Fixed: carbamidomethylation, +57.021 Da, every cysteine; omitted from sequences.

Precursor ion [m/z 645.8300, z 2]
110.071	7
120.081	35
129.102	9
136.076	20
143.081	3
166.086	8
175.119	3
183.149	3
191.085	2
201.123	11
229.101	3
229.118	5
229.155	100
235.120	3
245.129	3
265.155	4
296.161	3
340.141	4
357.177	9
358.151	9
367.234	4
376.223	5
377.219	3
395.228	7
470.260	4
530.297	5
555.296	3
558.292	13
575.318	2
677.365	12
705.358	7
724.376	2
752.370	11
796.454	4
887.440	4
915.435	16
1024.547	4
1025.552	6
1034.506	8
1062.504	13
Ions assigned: 229.155 (y2), 120.081 (immonium F), 136.076 (immonium Y), 915.435 (b8), 1062.504 (b9), 558.292 (internal PPTVY), 201.123 (internal TV), 752.370 (b7), 358.151 (b3), 1034.506 (a9), 705.358 (internal PPTVYF), 110.071 (immonium H), 395.228 (internal PPTV), 376.223 (y3), 340.141 (b3-18), 887.440 (a8), 245.129 (internal FP), 296.161 (internal PPT), 235.120 (internal HP), 724.376 (a7)
Rank 1: GYHPPTVYFPL (75%)
Measured neutral mass: 1289.645 Da

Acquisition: Proteins were subjected to digestion with trypsin. Fragment spectra were generated by HCD and measured on Orbitrap Exploris 480.